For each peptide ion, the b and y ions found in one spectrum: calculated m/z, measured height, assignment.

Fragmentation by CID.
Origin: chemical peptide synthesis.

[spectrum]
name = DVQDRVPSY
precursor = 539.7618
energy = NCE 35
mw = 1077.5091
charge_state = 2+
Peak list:
mz[182.081]=6 y1
mz[215.103]=5 b2
mz[269.113]=3 y2
mz[343.161]=4 b3
mz[357.182]=2 b6++
mz[366.166]=84 y3
mz[405.709]=10 b7++
mz[432.714]=33 y7++
mz[449.225]=17 b8++
mz[458.188]=3 b4
mz[465.234]=8 y4
mz[482.248]=2 y8++
mz[614.289]=8 b5
mz[621.336]=2 y5
mz[713.358]=100 b6
mz[736.362]=12 y6
mz[864.421]=12 y7
mz[897.442]=10 b8

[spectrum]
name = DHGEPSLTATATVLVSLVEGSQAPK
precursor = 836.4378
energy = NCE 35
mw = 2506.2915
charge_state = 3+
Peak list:
mz[244.166]=5 y2
mz[315.203]=29 y3
mz[439.157]=4 b4
mz[443.261]=6 y4
mz[454.709]=2 b9++
mz[505.233]=3 b10++
mz[508.275]=6 y10++
mz[530.293]=10 y5
mz[536.210]=1 b5
mz[557.809]=3 y11++
mz[587.315]=28 y6
mz[591.275]=6 b12++
mz[614.351]=2 y12++
mz[623.242]=6 b6
mz[640.810]=12 b13++
mz[697.352]=31 b14++
mz[714.409]=5 y14++
mz[716.357]=27 y7
mz[736.326]=5 b7
mz[746.886]=56 b15++
mz[749.927]=2 y15++
mz[790.402]=78 b16++
mz[800.451]=6 y16++
mz[815.426]=25 y8
mz[846.944]=5 b17++
mz[896.478]=31 b18++
mz[908.411]=7 b9
mz[928.510]=57 y9
mz[943.036]=3 y19++
mz[989.510]=14 b20++
mz[1009.458]=2 b10
mz[1015.542]=40 y10
mz[1033.026]=6 b21++
mz[1035.078]=8 y21++
mz[1080.496]=9 b11
mz[1097.055]=97 b22++
mz[1099.599]=6 y22++
mz[1114.610]=12 y11
mz[1128.110]=1 y23++
mz[1132.574]=100 b23++
mz[1181.543]=2 b12
mz[1227.694]=7 y12
mz[1280.612]=6 b13
mz[1393.696]=3 b14
mz[1427.810]=4 y14
mz[1492.764]=2 b15
mz[1498.848]=2 y15
mz[1692.880]=1 b17

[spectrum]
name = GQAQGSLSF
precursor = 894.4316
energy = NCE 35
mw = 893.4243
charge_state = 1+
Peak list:
mz[257.124]=3 b3
mz[366.202]=1 y3
mz[385.183]=9 b4
mz[442.204]=8 b5
mz[453.234]=3 y4
mz[510.256]=7 y5
mz[529.237]=15 b6
mz[638.314]=44 y6
mz[642.321]=95 b7
mz[709.352]=69 y7
mz[729.353]=100 b8

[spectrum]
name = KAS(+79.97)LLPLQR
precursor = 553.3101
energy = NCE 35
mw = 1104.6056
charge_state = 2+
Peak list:
mz[175.119]=3 y1
mz[200.139]=14 b2
mz[297.157]=1 b5++
mz[303.178]=3 y2
mz[313.703]=1 y5++
mz[367.138]=2 b3
mz[416.262]=2 y3
mz[453.744]=2 y7++
mz[466.254]=1 b8++
mz[480.222]=4 b4
mz[489.263]=3 y8++
mz[513.314]=100 y4
mz[593.306]=23 b5
mz[626.398]=30 y5
mz[690.359]=1 b6
mz[739.482]=28 y6
mz[803.443]=2 b7
mz[906.481]=12 y7
mz[931.501]=3 b8
mz[977.518]=7 y8